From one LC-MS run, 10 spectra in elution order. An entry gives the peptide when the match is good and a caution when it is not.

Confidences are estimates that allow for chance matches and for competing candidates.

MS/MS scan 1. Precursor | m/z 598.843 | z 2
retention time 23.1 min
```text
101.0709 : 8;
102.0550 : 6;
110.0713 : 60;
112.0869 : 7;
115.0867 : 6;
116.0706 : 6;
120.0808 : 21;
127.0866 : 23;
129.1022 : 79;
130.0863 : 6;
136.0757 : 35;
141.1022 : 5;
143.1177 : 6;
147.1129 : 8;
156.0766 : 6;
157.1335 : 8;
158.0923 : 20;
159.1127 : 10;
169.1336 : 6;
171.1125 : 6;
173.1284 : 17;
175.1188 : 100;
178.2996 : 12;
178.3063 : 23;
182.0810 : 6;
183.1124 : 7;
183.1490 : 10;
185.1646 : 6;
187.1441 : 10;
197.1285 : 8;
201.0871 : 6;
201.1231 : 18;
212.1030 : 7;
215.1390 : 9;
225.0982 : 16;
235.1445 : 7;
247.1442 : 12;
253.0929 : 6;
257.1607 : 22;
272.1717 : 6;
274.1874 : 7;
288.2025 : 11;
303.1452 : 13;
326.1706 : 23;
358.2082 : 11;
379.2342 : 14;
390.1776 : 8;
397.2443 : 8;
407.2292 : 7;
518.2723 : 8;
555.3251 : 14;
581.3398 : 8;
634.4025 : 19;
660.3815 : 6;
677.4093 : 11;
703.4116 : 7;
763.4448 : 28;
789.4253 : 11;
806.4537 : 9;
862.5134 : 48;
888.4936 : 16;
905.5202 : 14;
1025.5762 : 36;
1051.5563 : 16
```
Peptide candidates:
* KYVEAFLK(carb)R	moderate
* K(carb)YVEAFLKR	very weak
Positional isomers that this scan does not fully resolve.
Fragment ions, assuming the first: y1 +R 175.1188, y5 677.4093, y6 +E 806.4537, y7 +V 905.5202, y1-NH3 158.0923, y5-NH3 660.3815, y6-NH3 789.4253, y7-NH3 888.4936, y8-NH3 1051.5563, immonium E 102.0550, immonium R-NH3 112.0869, immonium F 120.0808, immonium Y 136.0757

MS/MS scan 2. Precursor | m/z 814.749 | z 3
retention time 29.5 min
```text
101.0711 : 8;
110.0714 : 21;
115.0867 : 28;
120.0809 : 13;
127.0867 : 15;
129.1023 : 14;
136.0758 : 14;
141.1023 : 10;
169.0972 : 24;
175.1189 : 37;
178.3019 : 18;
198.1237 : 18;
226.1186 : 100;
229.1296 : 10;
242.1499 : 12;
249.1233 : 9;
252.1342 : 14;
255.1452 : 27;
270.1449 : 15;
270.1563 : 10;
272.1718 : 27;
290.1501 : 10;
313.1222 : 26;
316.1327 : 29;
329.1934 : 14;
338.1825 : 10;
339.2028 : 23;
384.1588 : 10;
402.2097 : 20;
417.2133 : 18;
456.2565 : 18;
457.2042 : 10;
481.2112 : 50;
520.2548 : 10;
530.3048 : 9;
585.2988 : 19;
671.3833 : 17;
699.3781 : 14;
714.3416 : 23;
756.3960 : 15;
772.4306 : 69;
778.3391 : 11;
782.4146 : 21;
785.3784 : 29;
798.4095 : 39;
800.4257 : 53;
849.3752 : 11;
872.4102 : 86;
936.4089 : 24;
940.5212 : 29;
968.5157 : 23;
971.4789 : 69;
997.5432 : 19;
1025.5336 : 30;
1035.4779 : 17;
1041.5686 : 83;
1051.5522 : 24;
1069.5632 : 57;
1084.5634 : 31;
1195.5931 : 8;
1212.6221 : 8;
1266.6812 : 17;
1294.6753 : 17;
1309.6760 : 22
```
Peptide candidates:
* SASRPSITPATPQIVSAEETM(ox)PR	very strong
Calculated monoisotopic mass: 2441.2220 Da
Fragment ions: y1 +R 175.1189, y2 +P 272.1718, y4 +TM(ox) 520.2548, y6 +EE 778.3391, y7 +A 849.3752, y8 +S 936.4089, y9 +V 1035.4779, b4 402.2097, b7 +PSI 699.3781, b8 +T 800.4257, b10 +PA 968.5157, b11 +T 1069.5632, b13 +PQ 1294.6753, y2-NH3 255.1452, y4-CH4SO 456.2565, y5-CH4SO 585.2988, y6-CH4SO 714.3416, y7-CH4SO 785.3784, y8-CH4SO 872.4102, y9-CH4SO 971.4789, y10-CH4SO 1084.5634, y11-CH4SO 1212.6221, y12-CH4SO 1309.6760, b8-H2O 782.4146, b11-H2O 1051.5522, a7 671.3833, a8 772.4306, a10 940.5212, a11 1041.5686, a13 1266.6812, int. TPA-H2O 252.1342, int. TPA 270.1449, int. PQI 339.2028, immonium Q 101.0711

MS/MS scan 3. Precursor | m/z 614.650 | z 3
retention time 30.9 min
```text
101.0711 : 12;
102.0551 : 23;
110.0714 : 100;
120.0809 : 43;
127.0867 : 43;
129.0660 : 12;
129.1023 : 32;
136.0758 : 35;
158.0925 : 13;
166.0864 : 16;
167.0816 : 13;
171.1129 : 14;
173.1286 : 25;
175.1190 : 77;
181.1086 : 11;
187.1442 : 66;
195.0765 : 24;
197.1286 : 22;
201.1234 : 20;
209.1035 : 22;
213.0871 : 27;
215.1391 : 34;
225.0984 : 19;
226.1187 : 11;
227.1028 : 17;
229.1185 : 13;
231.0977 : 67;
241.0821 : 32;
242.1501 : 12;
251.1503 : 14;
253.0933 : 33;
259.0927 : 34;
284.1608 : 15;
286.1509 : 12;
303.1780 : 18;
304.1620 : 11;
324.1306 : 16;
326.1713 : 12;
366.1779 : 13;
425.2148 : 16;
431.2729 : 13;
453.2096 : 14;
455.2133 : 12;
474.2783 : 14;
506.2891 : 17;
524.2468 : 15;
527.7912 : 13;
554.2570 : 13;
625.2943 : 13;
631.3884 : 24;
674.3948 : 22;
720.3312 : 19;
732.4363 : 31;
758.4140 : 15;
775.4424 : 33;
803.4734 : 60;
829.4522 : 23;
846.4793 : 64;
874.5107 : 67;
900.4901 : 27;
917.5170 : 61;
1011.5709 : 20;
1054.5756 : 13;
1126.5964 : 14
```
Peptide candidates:
* EELTSLDHAATSLK(carb)QR	moderate
Fragment ions: y1 +R 175.1190, y2 +Q 303.1780, y3 +K(carb) 474.2783, y5 +SL 674.3948, y6 +T 775.4424, y7 +A 846.4793, y8 +A 917.5170, y9 +H 1054.5756, y9²⁺ 527.7912, b2 +EE 259.0927, y1-NH3 158.0925, y2-NH3 286.1509, y6-NH3 758.4140, y7-NH3 829.4522, y8-NH3 900.4901, b2-H2O 241.0821, b4-H2O 455.2133, a1 102.0551, a2 231.0977, int. SL-CO 173.1286, int. HA-CO 181.1086, int. LT-CO 187.1442, int. LT-H2O 197.1286, int. SL 201.1234, int. HA 209.1035, int. LT 215.1391, int. DH-CO 225.0984, int. LD 229.1185, int. DH 253.0933, int. DHA 324.1306, int. LDH 366.1779, int. SLDH 453.2096, immonium Q 101.0711, immonium H 110.0714

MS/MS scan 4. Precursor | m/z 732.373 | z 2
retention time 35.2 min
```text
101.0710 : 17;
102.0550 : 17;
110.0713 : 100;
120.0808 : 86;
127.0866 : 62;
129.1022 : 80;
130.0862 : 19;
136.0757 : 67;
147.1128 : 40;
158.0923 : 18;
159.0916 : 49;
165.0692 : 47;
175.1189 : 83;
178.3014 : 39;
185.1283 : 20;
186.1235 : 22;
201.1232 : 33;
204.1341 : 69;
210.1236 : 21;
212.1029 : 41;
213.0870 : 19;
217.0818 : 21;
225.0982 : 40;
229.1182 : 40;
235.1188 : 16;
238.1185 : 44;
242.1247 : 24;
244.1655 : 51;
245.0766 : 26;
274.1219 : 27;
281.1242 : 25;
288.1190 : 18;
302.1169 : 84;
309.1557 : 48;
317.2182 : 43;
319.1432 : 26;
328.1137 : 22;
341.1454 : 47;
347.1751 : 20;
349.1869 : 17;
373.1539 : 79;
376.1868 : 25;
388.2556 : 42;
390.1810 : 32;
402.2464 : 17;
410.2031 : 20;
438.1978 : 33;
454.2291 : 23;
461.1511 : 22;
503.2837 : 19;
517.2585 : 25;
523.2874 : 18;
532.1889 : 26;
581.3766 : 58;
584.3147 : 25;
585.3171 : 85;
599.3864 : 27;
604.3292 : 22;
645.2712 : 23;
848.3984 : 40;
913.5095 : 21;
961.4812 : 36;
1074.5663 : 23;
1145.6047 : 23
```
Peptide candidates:
* M(ox)K(carb)ALLDETDALGK	moderate
* (carb)-M(ox)KALLDETDALGK	very weak
Positional isomers that this scan does not fully resolve.
Fragment ions, assuming the first: y1 +K 147.1128, y2 +G 204.1341, y3 +L 317.2182, y4 +A 388.2556, y5 +D 503.2837, y6 +T 604.3292, y8 +DE 848.3984, y10 +LL 1074.5663, y11 +A 1145.6047, b2 +M(ox)K(carb) 319.1432, b3 +A 390.1810, y1-H2O 129.1022, y1-NH3 130.0862, y2-H2O 186.1235, b2-NH3 302.1169, b3-NH3 373.1539, int. TDA 288.1190, int. DETD 461.1511, immonium E 102.0550

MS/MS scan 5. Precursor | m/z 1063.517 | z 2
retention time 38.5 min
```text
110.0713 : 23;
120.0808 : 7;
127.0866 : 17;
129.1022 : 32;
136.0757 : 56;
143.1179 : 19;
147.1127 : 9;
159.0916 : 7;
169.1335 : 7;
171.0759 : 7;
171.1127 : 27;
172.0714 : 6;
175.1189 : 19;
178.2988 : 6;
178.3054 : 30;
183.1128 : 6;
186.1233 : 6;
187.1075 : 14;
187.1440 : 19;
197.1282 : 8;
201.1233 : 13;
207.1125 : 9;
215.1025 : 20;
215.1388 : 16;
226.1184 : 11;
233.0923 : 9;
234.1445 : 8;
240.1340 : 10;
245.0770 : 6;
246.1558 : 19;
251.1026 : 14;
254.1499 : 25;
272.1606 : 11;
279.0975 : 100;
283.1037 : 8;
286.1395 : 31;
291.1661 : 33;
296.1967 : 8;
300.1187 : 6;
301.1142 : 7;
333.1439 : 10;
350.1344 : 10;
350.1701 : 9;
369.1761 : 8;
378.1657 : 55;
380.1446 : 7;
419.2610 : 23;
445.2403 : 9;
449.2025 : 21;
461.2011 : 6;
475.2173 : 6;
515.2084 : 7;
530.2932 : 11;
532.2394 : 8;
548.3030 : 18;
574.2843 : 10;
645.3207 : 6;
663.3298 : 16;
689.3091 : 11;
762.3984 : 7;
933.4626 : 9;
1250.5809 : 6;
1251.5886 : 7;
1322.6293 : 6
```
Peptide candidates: unassigned

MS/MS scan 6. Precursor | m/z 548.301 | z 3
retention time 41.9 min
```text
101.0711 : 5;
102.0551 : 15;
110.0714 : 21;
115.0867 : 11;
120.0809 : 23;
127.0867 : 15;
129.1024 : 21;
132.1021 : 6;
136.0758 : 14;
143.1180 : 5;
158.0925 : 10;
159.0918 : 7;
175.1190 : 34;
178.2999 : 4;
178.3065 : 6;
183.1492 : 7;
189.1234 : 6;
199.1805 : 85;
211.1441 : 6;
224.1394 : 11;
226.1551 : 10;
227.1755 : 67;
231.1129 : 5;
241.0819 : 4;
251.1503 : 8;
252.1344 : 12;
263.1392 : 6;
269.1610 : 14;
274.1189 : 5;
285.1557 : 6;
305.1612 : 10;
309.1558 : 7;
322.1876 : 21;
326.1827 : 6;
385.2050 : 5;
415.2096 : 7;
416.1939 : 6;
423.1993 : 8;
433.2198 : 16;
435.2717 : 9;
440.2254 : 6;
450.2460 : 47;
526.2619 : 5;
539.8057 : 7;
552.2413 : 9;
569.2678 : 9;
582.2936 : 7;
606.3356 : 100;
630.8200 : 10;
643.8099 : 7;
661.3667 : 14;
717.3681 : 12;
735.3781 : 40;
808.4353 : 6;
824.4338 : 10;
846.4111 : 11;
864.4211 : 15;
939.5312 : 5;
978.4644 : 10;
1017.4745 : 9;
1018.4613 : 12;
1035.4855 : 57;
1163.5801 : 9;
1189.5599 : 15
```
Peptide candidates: unassigned

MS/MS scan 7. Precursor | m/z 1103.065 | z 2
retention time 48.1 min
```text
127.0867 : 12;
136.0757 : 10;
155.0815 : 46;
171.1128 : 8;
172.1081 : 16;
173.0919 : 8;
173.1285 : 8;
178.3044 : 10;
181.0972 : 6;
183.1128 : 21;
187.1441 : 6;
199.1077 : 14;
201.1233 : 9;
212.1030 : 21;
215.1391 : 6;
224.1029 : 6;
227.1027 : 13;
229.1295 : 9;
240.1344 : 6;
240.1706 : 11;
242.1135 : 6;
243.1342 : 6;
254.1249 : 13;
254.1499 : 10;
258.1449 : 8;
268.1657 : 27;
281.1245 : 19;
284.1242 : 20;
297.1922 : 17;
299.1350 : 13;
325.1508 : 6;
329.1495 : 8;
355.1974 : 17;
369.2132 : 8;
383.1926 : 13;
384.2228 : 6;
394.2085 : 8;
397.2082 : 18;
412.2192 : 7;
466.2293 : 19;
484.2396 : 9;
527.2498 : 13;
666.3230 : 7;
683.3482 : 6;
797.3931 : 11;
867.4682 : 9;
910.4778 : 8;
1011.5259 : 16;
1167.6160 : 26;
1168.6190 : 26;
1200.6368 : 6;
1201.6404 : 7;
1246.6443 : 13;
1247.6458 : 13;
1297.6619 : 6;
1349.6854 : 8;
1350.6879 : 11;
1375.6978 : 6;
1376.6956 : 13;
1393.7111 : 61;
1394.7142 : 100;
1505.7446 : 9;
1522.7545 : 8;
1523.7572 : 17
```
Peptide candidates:
* VTASGPGLEPEGVTINRPTYF	strong
Calculated monoisotopic mass: 2204.1113 Da
Fragment ions: y2 +YF 329.1495, y4 +PT 527.2498, y5 +R 683.3482, y6 +N 797.3931, y7 +I 910.4778, y8 +T 1011.5259, y10 +GV 1167.6160, y12 +PE 1393.7111, b2 +VT 201.1233, y5-NH3 666.3230, y12-H2O 1375.6978, y12-NH3 1376.6956, b2-H2O 183.1128, b3-H2O 254.1499, b16-NH3 1505.7446, a2 173.1285, int. GPG 212.1030, int. SGP-H2O 224.1029, int. GVT-H2O 240.1344, int. SGP 242.1135, int. GVT 258.1449, int. PGL 268.1657, int. PEG 284.1242, int. SGPG 299.1350, int. PEGV 383.1926, int. PGLE 397.2082, int. PEGVT 484.2396, immonium Y 136.0757, y10 13C 1168.6190, y12 13C 1394.7142

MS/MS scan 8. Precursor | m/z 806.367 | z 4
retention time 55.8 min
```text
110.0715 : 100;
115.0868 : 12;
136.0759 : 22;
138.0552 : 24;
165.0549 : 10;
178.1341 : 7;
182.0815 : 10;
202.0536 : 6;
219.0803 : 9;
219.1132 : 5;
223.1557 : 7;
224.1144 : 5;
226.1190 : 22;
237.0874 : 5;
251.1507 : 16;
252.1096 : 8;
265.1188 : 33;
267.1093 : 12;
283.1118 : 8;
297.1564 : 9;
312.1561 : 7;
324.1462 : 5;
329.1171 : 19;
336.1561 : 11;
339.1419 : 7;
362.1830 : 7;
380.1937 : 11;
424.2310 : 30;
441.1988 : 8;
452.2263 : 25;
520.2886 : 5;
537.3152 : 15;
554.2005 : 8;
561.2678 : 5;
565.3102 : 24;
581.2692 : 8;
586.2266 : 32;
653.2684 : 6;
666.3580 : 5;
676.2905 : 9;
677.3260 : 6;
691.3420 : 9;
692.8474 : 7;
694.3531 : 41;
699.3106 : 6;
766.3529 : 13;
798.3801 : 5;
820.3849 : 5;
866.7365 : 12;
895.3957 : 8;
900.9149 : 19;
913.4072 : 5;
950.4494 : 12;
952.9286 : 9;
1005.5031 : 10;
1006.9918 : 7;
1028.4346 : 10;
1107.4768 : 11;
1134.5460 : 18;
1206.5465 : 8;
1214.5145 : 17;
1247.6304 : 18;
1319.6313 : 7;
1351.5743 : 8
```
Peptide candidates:
* LSNHLEPVDELHWDDVIHEGFDPQAM(ox)Y	very strong
Calculated monoisotopic mass: 3221.4400 Da
Fragment ions: y1 +Y 182.0815, y2 +M(ox) 329.1171, b4 452.2263, b5 +L 565.3102, b6 +E 694.3531, b9 +PVD 1005.5031, b10 +E 1134.5460, b11 +L 1247.6304, b12²⁺ +H 692.8474, b15²⁺ +WDD 900.9149, b16²⁺ +V 950.4494, b17²⁺ +I 1006.9918, b22³⁺ 866.7365, y2-CH4SO 265.1188, y3-CH4SO 336.1561, y5-CH4SO 561.2678, y6-CH4SO 676.2905, b3-H2O 297.1564, b6-NH3 677.3260, a4 424.2310, a5 537.3152, a6 666.3580, int. AM(ox) 219.0803, int. HL-CO 223.1557, int. NH-CO 224.1144, int. PQ 226.1190, int. HL 251.1507, int. NH 252.1096, int. HE 267.1093, int. PVD 312.1561, int. HW 324.1462, int. SNH 339.1419, int. HLE-H2O 362.1830, int. HLE 380.1937, int. EPVD 441.1988, int. HWDD 554.2005, int. PVDELH 691.3420, immonium H 110.0715, immonium Y 136.0759

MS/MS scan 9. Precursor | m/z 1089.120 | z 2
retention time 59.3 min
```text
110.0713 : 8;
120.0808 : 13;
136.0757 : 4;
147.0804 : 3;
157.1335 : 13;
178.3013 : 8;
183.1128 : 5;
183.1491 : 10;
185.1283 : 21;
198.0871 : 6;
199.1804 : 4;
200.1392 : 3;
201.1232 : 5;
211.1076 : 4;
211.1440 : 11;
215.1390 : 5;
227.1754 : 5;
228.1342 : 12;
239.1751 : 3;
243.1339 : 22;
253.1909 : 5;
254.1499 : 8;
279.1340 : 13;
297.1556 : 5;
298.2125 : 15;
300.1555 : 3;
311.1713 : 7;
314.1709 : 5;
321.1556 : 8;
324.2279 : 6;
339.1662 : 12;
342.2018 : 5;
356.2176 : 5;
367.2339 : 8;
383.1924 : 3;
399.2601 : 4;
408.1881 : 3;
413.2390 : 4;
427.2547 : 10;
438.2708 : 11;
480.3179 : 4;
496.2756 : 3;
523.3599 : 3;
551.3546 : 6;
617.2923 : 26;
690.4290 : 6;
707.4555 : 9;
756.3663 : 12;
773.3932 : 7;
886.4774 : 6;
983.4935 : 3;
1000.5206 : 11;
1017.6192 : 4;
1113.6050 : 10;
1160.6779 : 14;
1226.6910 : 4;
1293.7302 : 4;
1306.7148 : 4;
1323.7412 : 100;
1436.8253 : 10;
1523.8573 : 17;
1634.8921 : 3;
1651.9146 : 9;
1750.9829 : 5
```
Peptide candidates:
* ELLPNLNLRLNQNQRANR at M+1	moderate
Fragment ions: y7 886.4774, y8 +N 1000.5206, y9 +L 1113.6050, b2 +EL 243.1339, b3 +L 356.2176, y8-NH3 983.4935, a2 215.1390

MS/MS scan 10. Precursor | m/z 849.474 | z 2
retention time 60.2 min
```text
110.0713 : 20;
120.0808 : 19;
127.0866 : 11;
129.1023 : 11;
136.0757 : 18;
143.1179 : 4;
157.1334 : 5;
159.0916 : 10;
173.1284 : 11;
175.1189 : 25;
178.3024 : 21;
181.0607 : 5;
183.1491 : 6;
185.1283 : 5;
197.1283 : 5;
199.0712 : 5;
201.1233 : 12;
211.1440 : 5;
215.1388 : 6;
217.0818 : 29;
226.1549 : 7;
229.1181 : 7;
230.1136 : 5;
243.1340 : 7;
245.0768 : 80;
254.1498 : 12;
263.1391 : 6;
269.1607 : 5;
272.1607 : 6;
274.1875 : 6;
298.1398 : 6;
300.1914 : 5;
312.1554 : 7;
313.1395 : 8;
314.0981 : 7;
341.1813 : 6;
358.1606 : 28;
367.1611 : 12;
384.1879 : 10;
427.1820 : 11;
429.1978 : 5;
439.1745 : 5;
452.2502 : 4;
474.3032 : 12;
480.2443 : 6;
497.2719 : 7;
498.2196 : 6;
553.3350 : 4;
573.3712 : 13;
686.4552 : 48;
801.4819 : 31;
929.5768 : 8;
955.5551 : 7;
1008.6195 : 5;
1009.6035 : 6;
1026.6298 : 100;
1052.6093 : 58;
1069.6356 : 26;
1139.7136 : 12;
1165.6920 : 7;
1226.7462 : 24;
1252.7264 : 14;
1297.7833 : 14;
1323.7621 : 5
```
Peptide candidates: no peptide assigned

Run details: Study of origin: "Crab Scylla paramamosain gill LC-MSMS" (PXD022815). Organism: Scylla paramamosain. Label-free proteomics of mud crab gills to study responses to low (5 ppt) and high (33 ppt) salinity compared with 25 ppt control, after 6 hours and 10 days of exposure. Three individuals per group were sampled. Protein digestion was performed with trypsin. Fragmentation by HCD; spectra measured on Orbitrap Fusion Lumos.